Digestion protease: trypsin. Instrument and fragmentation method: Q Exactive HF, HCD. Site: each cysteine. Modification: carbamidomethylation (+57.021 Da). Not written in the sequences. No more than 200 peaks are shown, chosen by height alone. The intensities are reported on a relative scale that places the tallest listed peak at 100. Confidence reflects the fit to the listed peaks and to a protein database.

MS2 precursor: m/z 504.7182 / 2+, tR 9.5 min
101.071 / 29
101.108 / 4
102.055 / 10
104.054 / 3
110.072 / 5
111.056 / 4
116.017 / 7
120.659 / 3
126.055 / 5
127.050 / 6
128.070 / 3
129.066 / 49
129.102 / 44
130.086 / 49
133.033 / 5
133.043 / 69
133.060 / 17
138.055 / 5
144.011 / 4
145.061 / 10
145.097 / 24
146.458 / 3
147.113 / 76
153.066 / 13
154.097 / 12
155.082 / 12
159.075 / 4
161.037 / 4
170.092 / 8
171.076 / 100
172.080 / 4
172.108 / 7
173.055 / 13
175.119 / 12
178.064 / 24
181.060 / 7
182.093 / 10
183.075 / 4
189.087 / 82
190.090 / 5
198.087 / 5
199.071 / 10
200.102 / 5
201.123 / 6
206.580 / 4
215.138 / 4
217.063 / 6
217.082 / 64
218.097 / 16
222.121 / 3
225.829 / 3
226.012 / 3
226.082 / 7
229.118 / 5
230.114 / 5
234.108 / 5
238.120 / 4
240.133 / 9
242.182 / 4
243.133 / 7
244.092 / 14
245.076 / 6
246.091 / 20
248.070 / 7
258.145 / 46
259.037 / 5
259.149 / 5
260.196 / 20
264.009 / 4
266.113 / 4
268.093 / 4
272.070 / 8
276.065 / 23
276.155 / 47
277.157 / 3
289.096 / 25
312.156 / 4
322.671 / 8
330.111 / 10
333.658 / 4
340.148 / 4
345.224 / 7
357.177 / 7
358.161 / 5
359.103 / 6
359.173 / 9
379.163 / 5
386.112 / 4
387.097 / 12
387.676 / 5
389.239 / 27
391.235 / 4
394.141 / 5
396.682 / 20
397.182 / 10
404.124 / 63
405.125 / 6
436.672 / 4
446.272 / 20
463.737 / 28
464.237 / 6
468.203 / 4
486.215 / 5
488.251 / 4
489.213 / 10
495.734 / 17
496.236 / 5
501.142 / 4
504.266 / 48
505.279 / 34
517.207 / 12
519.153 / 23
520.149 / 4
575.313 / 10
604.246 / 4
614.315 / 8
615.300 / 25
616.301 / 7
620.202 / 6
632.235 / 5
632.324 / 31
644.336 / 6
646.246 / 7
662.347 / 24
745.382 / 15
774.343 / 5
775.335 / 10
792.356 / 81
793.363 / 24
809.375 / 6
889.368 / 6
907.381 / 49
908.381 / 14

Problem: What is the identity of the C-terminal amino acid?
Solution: Lysine, written K.

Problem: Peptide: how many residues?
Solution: Number of residues: 8.

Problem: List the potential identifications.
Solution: TDCQDIEK (0.99)

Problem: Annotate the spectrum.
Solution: 101.071 = immonium Q, 101.108 = immonium K, 102.055 = immonium E, 129.102 = y1-H2O, 130.086 = y1-NH3, 133.043 = immonium C(cam), 147.113 = y1, 189.087 = a2, 190.090 = a2 isotope, 199.071 = b2-H2O, 217.082 = b2, 258.145 = y2-H2O, 259.149 = y2-H2O isotope, 276.155 = y2, 277.157 = y2 isotope, 340.148 = internal DIE-H2O, 357.177 = internal QDI, 358.161 = internal DIE, 359.103 = b3-H2O, 387.676 = y6-H2O²⁺, 389.239 = y3, 396.682 = y6²⁺, 397.182 = y6²⁺ isotope, 404.124 = internal DCQ, 405.125 = internal DCQ isotope, 517.207 = internal CQDI, 519.153 = internal DCQD, 614.315 = y5-H2O, 615.300 = y5-NH3, 616.301 = y5-NH3 isotope, 620.202 = b5, 632.324 = y5, 774.343 = y6-H2O, 775.335 = y6-NH3, 792.356 = y6, 793.363 = y6 isotope, 889.368 = y7-H2O, 907.381 = y7, 908.381 = y7 isotope

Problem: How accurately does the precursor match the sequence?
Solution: The m/z calculates to 504.7188, so the error is -1.1 ppm.

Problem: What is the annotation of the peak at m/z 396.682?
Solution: Identity of m/z 396.682: y6²⁺ - the last 6 residues (CQDIEK), charge 2+.

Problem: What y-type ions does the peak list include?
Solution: y1, y2, y3, y5, y6 and y7.